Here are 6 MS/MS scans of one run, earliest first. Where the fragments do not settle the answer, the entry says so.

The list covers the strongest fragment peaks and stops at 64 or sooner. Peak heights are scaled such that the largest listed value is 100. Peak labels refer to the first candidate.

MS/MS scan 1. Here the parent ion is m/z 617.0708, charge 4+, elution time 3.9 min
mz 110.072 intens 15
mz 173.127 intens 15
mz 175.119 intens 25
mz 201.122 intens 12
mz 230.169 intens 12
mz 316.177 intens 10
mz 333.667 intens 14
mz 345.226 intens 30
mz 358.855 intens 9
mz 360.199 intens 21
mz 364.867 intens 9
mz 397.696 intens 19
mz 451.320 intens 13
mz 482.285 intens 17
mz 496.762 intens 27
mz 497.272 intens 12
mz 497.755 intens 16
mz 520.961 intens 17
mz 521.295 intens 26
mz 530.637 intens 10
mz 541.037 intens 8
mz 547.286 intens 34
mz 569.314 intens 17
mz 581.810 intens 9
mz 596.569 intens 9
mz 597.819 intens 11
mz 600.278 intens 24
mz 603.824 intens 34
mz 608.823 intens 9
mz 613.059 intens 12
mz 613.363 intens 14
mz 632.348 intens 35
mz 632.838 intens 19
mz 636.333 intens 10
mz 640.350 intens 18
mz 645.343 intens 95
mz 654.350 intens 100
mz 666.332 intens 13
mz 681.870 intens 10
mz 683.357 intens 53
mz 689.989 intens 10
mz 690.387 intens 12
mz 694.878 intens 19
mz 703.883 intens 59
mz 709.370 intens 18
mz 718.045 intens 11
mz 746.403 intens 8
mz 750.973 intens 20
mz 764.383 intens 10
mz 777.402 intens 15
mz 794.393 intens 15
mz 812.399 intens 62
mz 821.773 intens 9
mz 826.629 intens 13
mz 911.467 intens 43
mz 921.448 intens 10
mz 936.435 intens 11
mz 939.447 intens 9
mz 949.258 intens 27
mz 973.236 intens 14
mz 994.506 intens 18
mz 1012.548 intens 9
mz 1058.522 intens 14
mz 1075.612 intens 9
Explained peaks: [(175.119, "y1+ +R"), (345.226, "y3+ +GL"), (482.285, "y4+ +H"), (569.314, "y5+ +S"), (683.357, "y6+ +N"), (812.399, "y7+ +E"), (911.467, "y8+ +V"), (794.393, "y14++"), (496.762, "b6++"), (547.286, "b7++ +T"), (603.824, "b8++ +I"), (654.350, "b9++ +T"), (703.883, "b10++ +V"), (777.402, "b11++ +M(+15.99)"), (666.332, "y6-NH3+"), (333.667, "y6-NH3++"), (397.696, "y7-H2O++"), (994.506, "y9-CH4SO+"), (645.343, "b9-H2O++"), (694.878, "b10-H2O++"), (173.127, "internal TV-CO"), (201.122, "internal TV"), (110.072, "immonium H")]
Potential peptides:
1. (+304.21)-MRPSTDTITVM(+15.99)VENSHGLR selected as M+1	99%
PTMs: a TMTpro tag on the N-terminus and oxidation on M11; Monoisotopic mass: 2463.2535 Da; Neutral mass: 2464.254 Da (M+1 peak)

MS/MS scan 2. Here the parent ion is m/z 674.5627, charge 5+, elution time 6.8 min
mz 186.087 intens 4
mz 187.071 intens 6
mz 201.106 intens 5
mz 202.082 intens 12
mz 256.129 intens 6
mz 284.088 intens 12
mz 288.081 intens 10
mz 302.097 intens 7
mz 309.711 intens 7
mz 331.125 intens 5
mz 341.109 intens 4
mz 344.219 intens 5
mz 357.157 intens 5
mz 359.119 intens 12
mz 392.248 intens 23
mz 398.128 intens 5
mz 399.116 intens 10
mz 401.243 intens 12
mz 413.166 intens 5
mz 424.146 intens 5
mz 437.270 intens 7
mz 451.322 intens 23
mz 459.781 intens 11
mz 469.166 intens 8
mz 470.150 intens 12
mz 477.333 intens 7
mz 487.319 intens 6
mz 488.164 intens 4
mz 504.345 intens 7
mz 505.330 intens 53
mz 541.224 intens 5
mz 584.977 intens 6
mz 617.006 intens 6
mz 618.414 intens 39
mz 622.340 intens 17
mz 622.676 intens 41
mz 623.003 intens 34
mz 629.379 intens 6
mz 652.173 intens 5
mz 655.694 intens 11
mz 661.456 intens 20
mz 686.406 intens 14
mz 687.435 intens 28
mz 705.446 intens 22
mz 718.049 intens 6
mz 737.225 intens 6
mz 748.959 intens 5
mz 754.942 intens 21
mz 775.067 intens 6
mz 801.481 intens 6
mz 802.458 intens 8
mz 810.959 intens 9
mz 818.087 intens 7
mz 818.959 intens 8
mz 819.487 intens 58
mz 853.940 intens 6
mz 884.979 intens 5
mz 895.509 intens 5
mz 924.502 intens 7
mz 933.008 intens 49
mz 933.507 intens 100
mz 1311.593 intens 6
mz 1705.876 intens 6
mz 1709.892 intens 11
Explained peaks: [(451.322, "y1+ +K(+304.21)"), (661.456, "y3+ +PL"), (629.379, "y8++"), (686.406, "y9++ +N"), (754.942, "y10++ +H"), (818.959, "y11++ +Q"), (933.008, "y13++ +PM"), (622.340, "y13+++"), (392.248, "b1+ +(+304.21)-S"), (505.330, "b2+ +L"), (618.414, "b3+ +L"), (705.446, "b4+ +S"), (819.487, "b5+ +N"), (437.270, "y5-NH3++"), (924.502, "y13-NH3++"), (487.319, "b2-H2O+"), (687.435, "b4-H2O+"), (801.481, "b5-H2O+"), (802.458, "b5-NH3+"), (477.333, "a2+"), (187.071, "internal EG"), (202.082, "internal SN"), (284.088, "internal EGD-H2O"), (288.081, "internal GDN(+0.98)"), (302.097, "internal EGD"), (357.157, "internal PMQ"), (359.119, "internal GDN(+0.98)A"), (933.507, "y13++ M+1")]
Potential peptides:
1. (+304.21)-SLLSNVEGDN(+0.98)AVPMQHNNRPTQPLK(+304.21)	60%
2. (+304.21)-SLLSNVEGDNAVPMQ(+0.98)HNNRPTQPLK(+304.21)	30%
Source protein: Carbonic anhydrase 1 (CA1, P00915); Neutral mass: 3367.777 Da

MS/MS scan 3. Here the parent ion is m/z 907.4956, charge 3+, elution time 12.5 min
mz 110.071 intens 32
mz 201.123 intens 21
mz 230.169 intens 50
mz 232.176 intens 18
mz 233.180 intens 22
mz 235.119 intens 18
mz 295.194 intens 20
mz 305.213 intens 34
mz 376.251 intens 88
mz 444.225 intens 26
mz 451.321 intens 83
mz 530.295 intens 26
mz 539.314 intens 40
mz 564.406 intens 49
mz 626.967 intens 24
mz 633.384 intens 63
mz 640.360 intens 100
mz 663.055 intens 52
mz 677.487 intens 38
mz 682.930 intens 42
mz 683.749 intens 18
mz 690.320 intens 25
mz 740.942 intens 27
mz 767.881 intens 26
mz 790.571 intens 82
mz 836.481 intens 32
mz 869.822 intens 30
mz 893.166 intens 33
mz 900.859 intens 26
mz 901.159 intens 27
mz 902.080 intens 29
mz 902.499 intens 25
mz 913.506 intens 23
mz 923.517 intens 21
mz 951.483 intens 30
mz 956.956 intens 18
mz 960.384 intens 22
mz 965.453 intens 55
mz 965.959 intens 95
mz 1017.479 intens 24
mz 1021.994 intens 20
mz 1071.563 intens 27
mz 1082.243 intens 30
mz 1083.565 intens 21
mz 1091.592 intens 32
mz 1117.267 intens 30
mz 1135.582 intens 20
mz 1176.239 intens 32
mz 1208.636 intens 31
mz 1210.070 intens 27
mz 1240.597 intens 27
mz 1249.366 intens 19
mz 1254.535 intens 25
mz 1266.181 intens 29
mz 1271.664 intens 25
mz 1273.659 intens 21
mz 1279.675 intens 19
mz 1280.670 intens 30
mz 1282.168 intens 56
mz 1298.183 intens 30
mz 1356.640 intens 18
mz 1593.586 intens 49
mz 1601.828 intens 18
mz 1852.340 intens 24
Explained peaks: [(451.321, "y1+ +K(+304.21)"), (564.406, "y2+ +I"), (677.487, "y3+ +I"), (790.571, "y4+ +L"), (682.930, "y9++"), (376.251, "b1+ +(+304.21)-A"), (539.314, "b2+ +Y"), (640.360, "b3+ +T"), (836.481, "b5+ +PV"), (923.517, "b6+ +S"), (1240.597, "b9+ +SDD"), (965.453, "b15++"), (1021.994, "b16++ +L"), (901.159, "precursor-H2O+++"), (305.213, "tag ion"), (965.959, "b15++ M+1")]
Potential peptides:
1. (+304.21)-AYTPVSSDDDRGFVDLIIK(+304.21) selected as M+1	90%
PTMs: a TMTpro tag on the N-terminus and a TMTpro tag on K19; Monoisotopic mass: 2718.4725 Da; Source protein: NADH-cytochrome b5 reductase 2 (CYB5R2, Q6BCY4); Neutral mass: 2719.465 Da (M+1 peak)

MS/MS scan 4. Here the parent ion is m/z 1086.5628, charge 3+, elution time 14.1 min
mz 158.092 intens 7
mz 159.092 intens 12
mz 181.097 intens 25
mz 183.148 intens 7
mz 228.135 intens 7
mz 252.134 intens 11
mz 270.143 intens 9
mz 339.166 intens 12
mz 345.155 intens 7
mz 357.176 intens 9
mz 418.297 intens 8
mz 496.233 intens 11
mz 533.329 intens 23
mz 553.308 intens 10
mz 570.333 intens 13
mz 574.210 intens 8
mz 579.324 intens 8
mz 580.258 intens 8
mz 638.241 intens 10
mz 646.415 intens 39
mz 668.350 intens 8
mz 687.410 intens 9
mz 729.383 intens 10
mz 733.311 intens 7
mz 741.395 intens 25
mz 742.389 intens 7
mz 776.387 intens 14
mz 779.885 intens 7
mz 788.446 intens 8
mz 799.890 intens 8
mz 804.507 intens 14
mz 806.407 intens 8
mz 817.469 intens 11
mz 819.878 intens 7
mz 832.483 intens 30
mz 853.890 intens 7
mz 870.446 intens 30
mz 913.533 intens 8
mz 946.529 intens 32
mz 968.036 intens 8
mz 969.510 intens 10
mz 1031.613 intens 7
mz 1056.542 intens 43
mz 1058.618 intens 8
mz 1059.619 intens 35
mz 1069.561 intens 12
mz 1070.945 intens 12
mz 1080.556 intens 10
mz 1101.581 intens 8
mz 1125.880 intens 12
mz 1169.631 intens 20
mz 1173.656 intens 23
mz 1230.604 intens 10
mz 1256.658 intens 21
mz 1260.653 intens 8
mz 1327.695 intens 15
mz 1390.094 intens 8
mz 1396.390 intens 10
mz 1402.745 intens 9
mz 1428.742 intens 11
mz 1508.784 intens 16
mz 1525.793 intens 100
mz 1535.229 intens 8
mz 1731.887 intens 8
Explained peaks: [(570.333, "y5+"), (741.395, "y7+ +GN"), (870.446, "y8+ +E"), (969.510, "y9+ +V"), (1056.542, "y10+ +S"), (1169.631, "y11+ +I"), (1256.658, "y12+ +S"), (1327.695, "y13+ +A"), (1428.742, "y14+ +T"), (1525.793, "y15+ +P"), (418.297, "b1+ +(+304.21)-L"), (533.329, "b2+ +D"), (646.415, "b3+ +L"), (832.483, "b4+ +W"), (946.529, "b5+ +N"), (1059.619, "b6+ +L"), (1173.656, "b7+ +N"), (1402.745, "b9+ +ND"), (1731.887, "b12+ +TEV"), (158.092, "y1-NH3+"), (553.308, "y5-NH3+"), (1508.784, "y15-NH3+"), (1031.613, "a6+"), (1080.556, "precursor-NH3+++"), (228.135, "internal NL"), (252.134, "internal PTA-H2O"), (270.143, "internal PTA"), (357.176, "internal PTAS"), (159.092, "immonium W")]
Potential peptides:
1. (+304.21)-LDLWNLNNDTEVPTASISVEGNPALNR selected as M+1	90%
PTMs: a TMTpro tag on the N-terminus; Monoisotopic mass: 3255.6696 Da; Neutral mass: 3256.667 Da (M+1 peak)

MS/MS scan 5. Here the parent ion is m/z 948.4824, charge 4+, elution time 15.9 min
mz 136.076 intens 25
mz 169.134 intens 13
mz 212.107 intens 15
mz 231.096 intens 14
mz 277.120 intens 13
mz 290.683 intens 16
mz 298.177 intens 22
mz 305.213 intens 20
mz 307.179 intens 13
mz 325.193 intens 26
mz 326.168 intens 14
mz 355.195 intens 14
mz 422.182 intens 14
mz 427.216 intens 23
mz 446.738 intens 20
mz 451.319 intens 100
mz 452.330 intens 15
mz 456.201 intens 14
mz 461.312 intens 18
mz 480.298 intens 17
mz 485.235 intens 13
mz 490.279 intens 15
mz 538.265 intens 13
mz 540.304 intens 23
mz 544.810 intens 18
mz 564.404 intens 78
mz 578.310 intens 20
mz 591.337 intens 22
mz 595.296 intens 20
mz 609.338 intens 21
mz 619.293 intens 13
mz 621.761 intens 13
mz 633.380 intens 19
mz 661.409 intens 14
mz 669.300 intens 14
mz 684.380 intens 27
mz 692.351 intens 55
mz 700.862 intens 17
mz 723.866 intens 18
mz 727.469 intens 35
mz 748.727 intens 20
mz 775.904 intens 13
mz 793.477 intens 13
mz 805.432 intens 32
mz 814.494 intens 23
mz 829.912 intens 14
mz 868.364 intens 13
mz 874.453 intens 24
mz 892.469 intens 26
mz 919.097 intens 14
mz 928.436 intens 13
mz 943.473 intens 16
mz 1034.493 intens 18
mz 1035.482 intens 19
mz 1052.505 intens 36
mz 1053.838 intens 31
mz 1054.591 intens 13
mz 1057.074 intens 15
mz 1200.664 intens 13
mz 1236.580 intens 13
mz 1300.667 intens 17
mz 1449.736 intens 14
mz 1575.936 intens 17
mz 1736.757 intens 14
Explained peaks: [(451.319, "y1+ +K(+304.21)"), (564.404, "y2+ +L"), (727.469, "y3+ +Y"), (814.494, "y4+ +S"), (578.310, "b3+ +(+304.21)-SAD"), (692.351, "b4+ +N"), (805.432, "b5+ +L"), (892.469, "b6+ +S"), (1052.505, "b7+ +C(+57.02)"), (1236.580, "b9+ +PS"), (874.453, "b6-H2O+"), (1034.493, "b7-H2O+"), (1035.482, "b7-NH3+"), (943.473, "precursor-H2O++++"), (231.096, "internal TE"), (298.177, "internal SPL"), (326.168, "internal EPV"), (427.216, "internal EPVT"), (540.304, "internal PVTEL"), (136.076, "immonium Y"), (305.213, "tag ion")]
Potential peptides:
1. (+304.21)-SADNLSC(+57.02)PSPLNVMEPVTELMQEQSYLK(+304.21) selected as M+2	90%
PTMs: a TMTpro tag on the N-terminus, carbamidomethylation on C7 and a TMTpro tag on K28; Monoisotopic mass: 3787.8968 Da; Source protein: Protein ITPRID2 (ITPRID2, P28290); Neutral mass: 3789.900 Da (M+2 peak)

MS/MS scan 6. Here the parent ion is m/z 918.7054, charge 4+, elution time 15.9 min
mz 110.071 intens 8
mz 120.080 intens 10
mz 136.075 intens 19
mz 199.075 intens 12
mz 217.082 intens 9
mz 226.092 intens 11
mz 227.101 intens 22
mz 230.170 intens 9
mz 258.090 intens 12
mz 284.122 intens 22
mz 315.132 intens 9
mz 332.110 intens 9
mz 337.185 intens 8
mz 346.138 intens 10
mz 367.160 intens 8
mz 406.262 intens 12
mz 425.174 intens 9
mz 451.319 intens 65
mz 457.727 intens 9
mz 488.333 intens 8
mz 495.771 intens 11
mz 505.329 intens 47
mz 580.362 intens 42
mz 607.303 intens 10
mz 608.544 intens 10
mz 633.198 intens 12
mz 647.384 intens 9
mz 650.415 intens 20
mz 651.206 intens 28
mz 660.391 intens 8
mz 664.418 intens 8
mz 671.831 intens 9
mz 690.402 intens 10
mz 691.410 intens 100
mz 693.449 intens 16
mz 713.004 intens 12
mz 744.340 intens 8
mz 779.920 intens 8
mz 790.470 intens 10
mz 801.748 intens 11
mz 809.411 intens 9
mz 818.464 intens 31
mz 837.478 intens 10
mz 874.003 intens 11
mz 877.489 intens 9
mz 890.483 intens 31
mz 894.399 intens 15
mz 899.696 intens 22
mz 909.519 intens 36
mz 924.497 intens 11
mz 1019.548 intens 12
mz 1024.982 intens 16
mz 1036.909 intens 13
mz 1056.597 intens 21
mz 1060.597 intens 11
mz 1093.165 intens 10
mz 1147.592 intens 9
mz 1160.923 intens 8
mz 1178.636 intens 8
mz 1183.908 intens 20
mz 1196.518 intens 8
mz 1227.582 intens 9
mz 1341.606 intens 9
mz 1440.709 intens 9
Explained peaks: [(451.319, "y1+ +K(+304.21)"), (580.362, "y2+ +E"), (693.449, "y3+ +I"), (909.519, "y5+ +SE"), (1056.597, "y6+ +F"), (877.489, "y13++"), (406.262, "b1+ +(+304.21)-T"), (505.329, "b2+ +V"), (691.410, "b3+ +W"), (1341.606, "b8+"), (284.122, "internal PDA"), (651.206, "internal PC(+57.02)YDD"), (120.080, "immonium F"), (136.075, "immonium Y")]
Potential peptides:
1. (+304.21)-TVWPC(+57.02)YDDVSC(+57.02)TQPDALTSLFSEIEK(+304.21) selected as M+2	90%
PTMs: a TMTpro tag on the N-terminus, carbamidomethylation on C5, carbamidomethylation on C11 and a TMTpro tag on K26; Monoisotopic mass: 3668.7875 Da; Source protein: Myotubularin-related protein 13 (SBF2, Q86WG5); Neutral mass: 3670.792 Da (M+2 peak)

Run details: The sample material stems from Homo sapiens. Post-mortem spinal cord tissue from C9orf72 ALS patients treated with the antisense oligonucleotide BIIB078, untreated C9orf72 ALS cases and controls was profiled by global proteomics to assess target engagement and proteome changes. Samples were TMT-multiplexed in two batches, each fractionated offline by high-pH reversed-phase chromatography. Recorded for this sample: run type: fraction series; material: spinal cord tissue; extract: high-pH reversed-phase peptide fraction; fraction: 87. Proteins were cut into peptides with trypsin. Fragmentation was carried out by HCD, with Orbitrap Astral as the instrument.